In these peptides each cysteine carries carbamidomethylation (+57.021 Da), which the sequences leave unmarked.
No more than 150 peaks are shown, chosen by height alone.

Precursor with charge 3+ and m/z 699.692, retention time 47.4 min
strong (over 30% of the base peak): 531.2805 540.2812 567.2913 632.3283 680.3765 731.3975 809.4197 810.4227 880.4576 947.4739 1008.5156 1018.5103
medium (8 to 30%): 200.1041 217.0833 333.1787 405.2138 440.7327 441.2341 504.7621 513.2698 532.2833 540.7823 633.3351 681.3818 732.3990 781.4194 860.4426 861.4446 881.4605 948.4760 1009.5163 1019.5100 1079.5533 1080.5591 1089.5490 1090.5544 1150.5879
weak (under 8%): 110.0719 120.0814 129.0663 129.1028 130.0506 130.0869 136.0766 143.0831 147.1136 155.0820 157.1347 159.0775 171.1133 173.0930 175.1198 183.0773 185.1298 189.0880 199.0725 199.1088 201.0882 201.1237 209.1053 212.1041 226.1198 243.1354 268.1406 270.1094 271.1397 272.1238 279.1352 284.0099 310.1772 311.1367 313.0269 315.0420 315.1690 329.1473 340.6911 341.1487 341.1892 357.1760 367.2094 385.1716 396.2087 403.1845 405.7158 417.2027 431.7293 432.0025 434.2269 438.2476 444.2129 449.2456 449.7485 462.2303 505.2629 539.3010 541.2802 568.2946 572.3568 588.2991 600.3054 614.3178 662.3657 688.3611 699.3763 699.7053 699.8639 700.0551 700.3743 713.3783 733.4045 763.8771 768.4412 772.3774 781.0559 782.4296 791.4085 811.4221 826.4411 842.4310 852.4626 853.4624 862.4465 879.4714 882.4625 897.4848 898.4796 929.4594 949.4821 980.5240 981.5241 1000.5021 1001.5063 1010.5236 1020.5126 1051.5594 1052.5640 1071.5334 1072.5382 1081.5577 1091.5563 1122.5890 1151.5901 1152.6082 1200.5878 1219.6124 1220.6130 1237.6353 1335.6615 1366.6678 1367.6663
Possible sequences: {"(-17.03)-QRVAELEAQAASEVTPTGEK": "99%"}
Elemental formula: C88H145N25O34 | Calculated mass: 2096.0386 Da | Explained intensity: 89% | Protein: Homer protein homolog 3 (HOMER3, Q9NSC5) | Residues: 229-248 | Protein's organism: Homo sapiens | Measured neutral mass: 2096.054 Da
Fragment matches: 129.1028: y1-H2O | 130.0869: y1-NH3 | 143.0831: int(AA) | 147.1136: y1 | 159.0775: int(AS) | 171.1133: int(VA) | 173.0930: int(AE-CO) | 183.0773: int(AE-H2O) | 189.0880: int(SE-CO) | 199.0725: int(SE-H2O) | 199.1088: int(TP) | 200.1041: int(AQ) | 201.0882: int(AE) | 201.1237: int(VT) | 209.1053: y4-NH3 2+ | 217.0833: int(SE) | 243.1354: int(EL) | 268.1406: b2 | 271.1397: int(AQA) | 311.1367: int(EAQ-H2O) | 315.1690: y3-H2O | 329.1473: int(EAQ) | 333.1787: y3 | 340.6911: b6 2+ | 341.1892: b6 2+ M+1 | 357.1760: int(TPTG) | 367.2094: b3 | 385.1716: int(PTGE) | 396.2087: b7-H2O 2+ | 405.2138: b7 2+ | 405.7158: b7 2+ M+1 | 417.2027: y4-NH3 | 431.7293: b8-H2O 2+ | 434.2269: y4 | 438.2476: b4 | 440.7327: b8 2+ | 441.2341: b8 2+ M+1 | 504.7621: b9 2+ | 505.2629: b9 2+ M+1 | 513.2698: y5-H2O | 531.2805: y5 | 532.2833: y5 M+1 | 540.2812: b10 2+ | 540.7823: b10 2+ M+1 | 541.2802: b10 2+ M+2 | 567.2913: b5 | 568.2946: b5 M+1 | 600.3054: y12-H2O 2+ | 614.3178: y6-H2O | 632.3283: y6 | 633.3351: y6 M+1 | 662.3657: b6-H2O | 680.3765: b6 | 681.3818: b6 M+1 | 731.3975: y7 | 732.3990: y7 M+1 | 733.4045: y7 M+2 | 781.4194: a7 | 782.4296: a7 M+1 | 791.4085: b7-H2O | 809.4197: b7 | 810.4227: b7 M+1 | 811.4221: b7 M+2 | 842.4310: y8-H2O | 852.4626: a8 | 853.4624: a8 M+1 | 860.4426: y8 | 861.4446: y8 M+1 | 862.4465: y8 M+2 | 880.4576: b8 | 881.4605: b8 M+1 | 882.4625: b8 M+2 | 929.4594: y9-H2O | 947.4739: y9 | 948.4760: y9 M+1 | 949.4821: y9 M+2 | 980.5240: a9 | 981.5241: a9 M+1 | 1000.5021: y10-H2O | 1001.5063: y10-H2O M+1 | 1008.5156: b9 | 1009.5163: b9 M+1 | 1010.5236: b9 M+2 | 1018.5103: y10 | 1019.5100: y10 M+1 | 1020.5126: y10 M+2 | 1051.5594: a10 | 1052.5640: a10 M+1 | 1071.5334: y11-H2O | 1072.5382: y11-H2O M+1 | 1079.5533: b10 | 1080.5591: b10 M+1 | 1081.5577: b10 M+2 | 1089.5490: y11 | 1090.5544: y11 M+1 | 1091.5563: y11 M+2 | 1122.5890: a11 | 1150.5879: b11 | 1151.5901: b11 M+1 | 1200.5878: y12-NH3 | 1219.6124: b12-H2O | 1220.6130: b12-H2O M+1 | 1237.6353: b12 | 1366.6678: b13 | 1367.6663: b13 M+1

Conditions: Origin (species): Homo sapiens. Proteins were subjected to digestion with trypsin. Precursors were fragmented using HCD.